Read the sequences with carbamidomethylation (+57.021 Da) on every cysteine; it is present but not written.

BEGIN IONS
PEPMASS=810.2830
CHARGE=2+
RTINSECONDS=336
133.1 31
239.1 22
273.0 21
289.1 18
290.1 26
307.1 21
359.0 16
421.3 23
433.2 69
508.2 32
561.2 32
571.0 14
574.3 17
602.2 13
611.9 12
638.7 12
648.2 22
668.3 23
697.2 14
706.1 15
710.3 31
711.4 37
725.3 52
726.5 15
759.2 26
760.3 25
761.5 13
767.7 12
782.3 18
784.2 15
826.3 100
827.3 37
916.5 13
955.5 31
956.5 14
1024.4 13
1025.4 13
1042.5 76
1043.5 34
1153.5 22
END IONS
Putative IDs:
1. CECQSETGCSNCK (confident)
Modifications: only the fixed ones
Formula: C57H94N20O27S4
Calculated monoisotopic mass: 1618.5480 Da
Bond coverage: 9 of 12
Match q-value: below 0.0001
Protein: DNA-directed RNA polymerase subunit Rpo3 (rpo3, A9A5C5)
Position in protein: 90-102
Protein's organism: Nitrosopumilus maritimus
Matched peaks: [(133.1, "a1"), (290.1, "b2"), (307.1, "y2"), (421.3, "y3"), (508.2, "y4"), (561.2, "b4-NH3"), (648.2, "b5-NH3"), (668.3, "y5"), (725.3, "y6"), (726.5, "y6 isotope"), (826.3, "y7"), (827.3, "y7 isotope"), (955.5, "y8"), (956.5, "y8 isotope"), (1024.4, "y9-H2O"), (1042.5, "y9"), (1043.5, "y9 isotope"), (1153.5, "y10-NH3")]

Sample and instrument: The sample analysed here came from Nitrosopumilus maritimus SCM1. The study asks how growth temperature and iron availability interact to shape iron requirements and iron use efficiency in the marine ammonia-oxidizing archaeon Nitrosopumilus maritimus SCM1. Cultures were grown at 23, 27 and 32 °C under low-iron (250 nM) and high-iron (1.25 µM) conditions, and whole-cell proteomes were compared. The sample: strain: SCM1; material: whole cells; medium: trace metal clean medium with 1 mM ammonia. Proteolysis: trypsin. Acquired on Orbitrap Fusion. Fragment m/z values are accurate only to about 0.5.